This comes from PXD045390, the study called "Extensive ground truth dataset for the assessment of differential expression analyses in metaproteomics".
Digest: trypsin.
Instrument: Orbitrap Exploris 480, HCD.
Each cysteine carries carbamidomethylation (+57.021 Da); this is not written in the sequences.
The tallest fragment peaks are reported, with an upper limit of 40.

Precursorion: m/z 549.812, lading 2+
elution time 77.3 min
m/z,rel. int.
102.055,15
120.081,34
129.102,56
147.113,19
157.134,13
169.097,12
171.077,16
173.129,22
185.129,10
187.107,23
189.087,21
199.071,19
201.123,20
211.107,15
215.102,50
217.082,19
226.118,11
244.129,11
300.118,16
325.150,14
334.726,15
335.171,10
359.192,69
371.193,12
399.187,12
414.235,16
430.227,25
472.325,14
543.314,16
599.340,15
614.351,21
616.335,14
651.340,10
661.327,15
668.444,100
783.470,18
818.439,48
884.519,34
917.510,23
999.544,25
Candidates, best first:
* VDTDPVLLAR (confidence 99%)
PTMs: none; Elemental formula: C48H83N13O16; Calculated monoisotopic mass: 1097.6081 Da; Intensity explained: 30%; Bond coverage: 5 of 9; Neutral mass: 1097.609 Da; Order taken from the database: P5-V6, L7-R10
Peak labels: {"y(6)": 668.444, "b(2)": 215.102, "y(8)": 884.519, "y(9)": 999.544, "a(2)": 187.107, "y(7)": 783.470, "y(6)++": 334.726, "y(4)": 472.325}
Further peaks fit a co-eluting peptide: ESTVADKVGFALAPDK (3+), giving y(1) 147.113, b(2) 217.082, y(3) 359.192, y(4) 430.227, y(5) 543.314, y(6) 614.351, y(8) 818.439, y(9) 917.510